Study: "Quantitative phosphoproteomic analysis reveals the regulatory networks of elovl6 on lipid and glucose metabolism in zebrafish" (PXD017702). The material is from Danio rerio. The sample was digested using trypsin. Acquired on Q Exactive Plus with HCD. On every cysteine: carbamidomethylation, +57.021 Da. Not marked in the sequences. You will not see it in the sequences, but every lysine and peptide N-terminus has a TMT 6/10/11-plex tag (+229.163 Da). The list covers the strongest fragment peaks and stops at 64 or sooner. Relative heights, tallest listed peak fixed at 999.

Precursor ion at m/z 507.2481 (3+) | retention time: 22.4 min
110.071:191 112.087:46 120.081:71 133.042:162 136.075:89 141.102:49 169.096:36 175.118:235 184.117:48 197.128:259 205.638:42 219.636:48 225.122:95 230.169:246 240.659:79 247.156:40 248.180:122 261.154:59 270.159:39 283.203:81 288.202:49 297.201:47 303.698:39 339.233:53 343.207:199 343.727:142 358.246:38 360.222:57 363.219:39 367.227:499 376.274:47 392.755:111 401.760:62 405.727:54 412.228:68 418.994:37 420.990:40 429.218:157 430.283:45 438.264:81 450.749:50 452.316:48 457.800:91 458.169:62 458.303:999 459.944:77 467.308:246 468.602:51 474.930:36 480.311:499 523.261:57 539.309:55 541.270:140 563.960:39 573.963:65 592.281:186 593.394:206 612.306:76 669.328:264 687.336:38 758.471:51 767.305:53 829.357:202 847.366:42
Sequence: HLLCGAES(+79.97)PAR [99%]
Chemical formula: C58[13C]4H104N18[15N]O21PS
Intensity explained: 45%
Protein match: Sorting nexin-14 (snx14, Q5PNP1)
Position in protein: 466-476
Taxon: Danio rerio
Residues whose order the peaks leave open: A6-S8, P9-A10
Peak identities:
- imm H, 110.071
- imm R-NH3, 112.087
- imm C(cam), 133.042
- y1, 175.118
- b1^2, 184.117
- tag ion, 230.169
- b2^2, 240.659
- b3^2, 297.201
- a1, 339.233
- y3, 343.207
- b1, 367.227
- b5^2, 405.727
- y4-H3PO4, 412.228
- a2, 452.316
- b2, 480.311
- y5-H3PO4, 541.270
- b3, 593.394
- y6-H3PO4, 612.306
- y7-H3PO4, 669.328
- y7, 767.305
- y8-H3PO4, 829.357